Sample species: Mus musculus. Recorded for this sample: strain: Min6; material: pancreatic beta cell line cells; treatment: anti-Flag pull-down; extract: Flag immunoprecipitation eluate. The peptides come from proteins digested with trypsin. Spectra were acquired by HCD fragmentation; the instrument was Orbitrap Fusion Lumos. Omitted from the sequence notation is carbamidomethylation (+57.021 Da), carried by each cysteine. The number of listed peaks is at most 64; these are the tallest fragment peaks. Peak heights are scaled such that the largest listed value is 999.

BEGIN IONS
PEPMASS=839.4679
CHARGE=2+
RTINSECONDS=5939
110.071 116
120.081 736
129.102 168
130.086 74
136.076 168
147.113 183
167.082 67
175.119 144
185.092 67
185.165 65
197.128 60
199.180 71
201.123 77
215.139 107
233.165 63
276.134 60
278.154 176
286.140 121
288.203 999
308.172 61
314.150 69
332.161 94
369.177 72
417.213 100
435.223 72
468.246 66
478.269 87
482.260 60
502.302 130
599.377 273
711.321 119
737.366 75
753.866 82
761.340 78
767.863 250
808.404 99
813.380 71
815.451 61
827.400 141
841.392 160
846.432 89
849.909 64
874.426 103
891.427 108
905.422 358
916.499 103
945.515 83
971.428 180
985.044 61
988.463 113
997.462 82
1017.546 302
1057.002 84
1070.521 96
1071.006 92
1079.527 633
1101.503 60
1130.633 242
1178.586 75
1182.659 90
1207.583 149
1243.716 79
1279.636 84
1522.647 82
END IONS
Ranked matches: {"YGLTLLTTTDPELIK": "99%"}
Modified residues: none | Elemental formula: C77H128N16O25 | Calculated mass: 1676.9237 Da | Precursor mass error: -1.4 ppm | Explained intensity: 20% | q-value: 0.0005 | Organism: Mus musculus | Measured neutral mass: 1676.921 Da | Stretches of unproven order: Y1-T4, T9-D10, P11-I14
Fragment annotation: y1-H2O 129.10, y1-NH3 130.09, immonium Y 136.08, y1 147.11, b4-H2O 417.21, b4 435.22, y5 599.38, y7 815.45, y8 916.50, y9 1017.55, y10 1130.63, y11 1243.72